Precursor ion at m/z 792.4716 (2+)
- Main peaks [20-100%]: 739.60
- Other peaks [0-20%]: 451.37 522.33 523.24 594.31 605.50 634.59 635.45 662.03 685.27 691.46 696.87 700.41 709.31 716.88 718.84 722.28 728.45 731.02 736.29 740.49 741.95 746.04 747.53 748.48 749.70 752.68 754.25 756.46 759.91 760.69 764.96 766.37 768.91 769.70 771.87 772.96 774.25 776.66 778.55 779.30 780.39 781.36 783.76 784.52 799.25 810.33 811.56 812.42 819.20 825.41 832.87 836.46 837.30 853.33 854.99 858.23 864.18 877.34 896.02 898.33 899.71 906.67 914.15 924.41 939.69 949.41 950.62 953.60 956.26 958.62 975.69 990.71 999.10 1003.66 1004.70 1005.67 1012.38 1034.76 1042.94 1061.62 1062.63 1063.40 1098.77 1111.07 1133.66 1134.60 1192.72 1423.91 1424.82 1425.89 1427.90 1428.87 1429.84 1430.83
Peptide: [+304.2071]-SMANQLLAK[+304.2071]
Match probability: 90%
Also possible: none
Chemical formula: C57[13C]14H124N14[15N]4O19S | Backbone bonds with an ion: 4 of 8 | From protein: [F-actin]-monooxygenase MICAL2 (MICAL2, O94851) | Position in protein: 717-725 | Measured neutral mass: 1582.929 Da
What each peak is: 451.37 = y1, 522.33 = y2, 635.45 = y3, 691.46 = b4-NH3, 748.48 = y4, 836.46 = b5, 837.30 = b5+i, 949.41 = b6, 1062.63 = b7, 1133.66 = b8, 1134.60 = b8+i

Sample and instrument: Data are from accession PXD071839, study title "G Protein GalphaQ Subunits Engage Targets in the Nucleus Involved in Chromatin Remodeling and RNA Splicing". Sample from Homo sapiens. Recorded for this sample: strain: HEK293A; material: cells; extract: streptavidin pulldown of biotinylated proteins; multiplexed conditions: Galphaq(Q209L)-TurboID, Galphaq(wild type)-TurboID, TurboID-CaaX control. Peptides were produced with trypsin as the protease. The mass spectrometer used was Orbitrap Fusion, with CID as the fragmentation method. Low-resolution MS/MS; allow 0.5 m/z on fragment masses.